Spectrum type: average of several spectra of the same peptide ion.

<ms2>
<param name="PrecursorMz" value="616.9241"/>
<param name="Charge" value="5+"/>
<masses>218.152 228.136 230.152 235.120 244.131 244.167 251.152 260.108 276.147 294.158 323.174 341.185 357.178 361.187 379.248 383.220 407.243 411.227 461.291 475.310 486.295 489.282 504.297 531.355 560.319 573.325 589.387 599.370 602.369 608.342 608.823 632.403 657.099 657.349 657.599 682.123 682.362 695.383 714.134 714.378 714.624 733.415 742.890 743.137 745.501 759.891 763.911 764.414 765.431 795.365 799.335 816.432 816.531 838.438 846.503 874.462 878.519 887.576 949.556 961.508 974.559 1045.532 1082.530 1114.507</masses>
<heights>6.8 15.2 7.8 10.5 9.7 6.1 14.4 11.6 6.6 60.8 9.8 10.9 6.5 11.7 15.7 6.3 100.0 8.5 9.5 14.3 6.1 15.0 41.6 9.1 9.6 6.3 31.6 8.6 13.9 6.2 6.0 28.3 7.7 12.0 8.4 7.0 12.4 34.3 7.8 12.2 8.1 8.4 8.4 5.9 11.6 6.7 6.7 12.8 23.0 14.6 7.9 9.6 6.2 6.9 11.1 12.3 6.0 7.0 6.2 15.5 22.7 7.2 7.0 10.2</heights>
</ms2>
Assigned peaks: {"361.187": "y3 +GER", "489.282": "y4 +K", "602.369": "y5 +L", "765.431": "y6 +Y", "383.220": "y6 2+", "878.519": "y7 +I", "949.556": "y8 +A", "695.383": "y13 2+", "763.911": "y14 2+ +H", "228.136": "b2 +LN", "357.178": "b3 +E"}
Top candidate: LNEVEFRAEANPALHPGQSAAIYLKGER (prob. 0.90)
Mods: none; Elemental formula: C136H214N40O42; Calculated monoisotopic mass: 3079.5839 Da; Bond coverage: 10 of 27; From protein: Phenylalanine--tRNA ligase beta subunit (pheT, P07395); Species: Escherichia coli; Residues the ladder does not order: L1-N2, V4-L14, P16-A20, G26-R28

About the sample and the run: The sample was sourced from Escherichia coli. Fragmentation was done with HCD.